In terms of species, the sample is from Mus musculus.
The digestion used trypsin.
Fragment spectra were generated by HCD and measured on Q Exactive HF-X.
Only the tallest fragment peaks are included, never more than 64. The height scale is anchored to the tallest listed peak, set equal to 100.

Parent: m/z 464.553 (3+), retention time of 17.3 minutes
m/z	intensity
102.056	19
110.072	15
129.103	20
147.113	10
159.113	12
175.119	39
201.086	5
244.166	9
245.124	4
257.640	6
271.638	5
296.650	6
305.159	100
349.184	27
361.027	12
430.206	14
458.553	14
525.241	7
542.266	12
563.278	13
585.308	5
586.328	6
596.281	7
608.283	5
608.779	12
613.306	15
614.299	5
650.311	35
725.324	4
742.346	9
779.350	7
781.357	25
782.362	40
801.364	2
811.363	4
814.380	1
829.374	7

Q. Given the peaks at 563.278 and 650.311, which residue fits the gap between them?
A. The spacing comes out at 87.033. That corresponds to serine (S), residue mass 87.032.

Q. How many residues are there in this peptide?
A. 12 residues in total.

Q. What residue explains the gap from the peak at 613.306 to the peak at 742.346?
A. The gap is 129.040, which matches glutamate (E), residue mass 129.043.

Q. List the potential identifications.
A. QREQAESVDSSR (0.99)

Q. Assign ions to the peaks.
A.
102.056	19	imm(E)
110.072	15	unassigned
129.103	20	unassigned
147.113	10	unassigned
159.113	12	unassigned
175.119	39	y1+
201.086	5	unassigned
244.166	9	unassigned
245.124	4	y2-NH3+
257.640	6	unassigned
271.638	5	b4++
296.650	6	unassigned
305.159	100	unassigned
349.184	27	y3+
361.027	12	unassigned
430.206	14	unassigned
458.553	14	precursor-H2O+++
525.241	7	b4-NH3+
542.266	12	b4+
563.278	13	y5+
585.308	5	a5+
586.328	6	unassigned
596.281	7	b5-NH3+
608.283	5	unassigned
608.779	12	unassigned
613.306	15	b5+
614.299	5	unassigned
650.311	35	y6+
725.324	4	b6-NH3+
742.346	9	b6+
779.350	7	y7+
781.357	25	unassigned
782.362	40	unassigned
801.364	2	unassigned
811.363	4	b7-H2O+
814.380	1	unassigned
829.374	7	b7+

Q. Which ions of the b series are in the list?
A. b4, b5, b6 and b7.

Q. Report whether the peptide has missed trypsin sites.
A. The count is 1, after R2.

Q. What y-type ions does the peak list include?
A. y1, y3, y5, y6 and y7.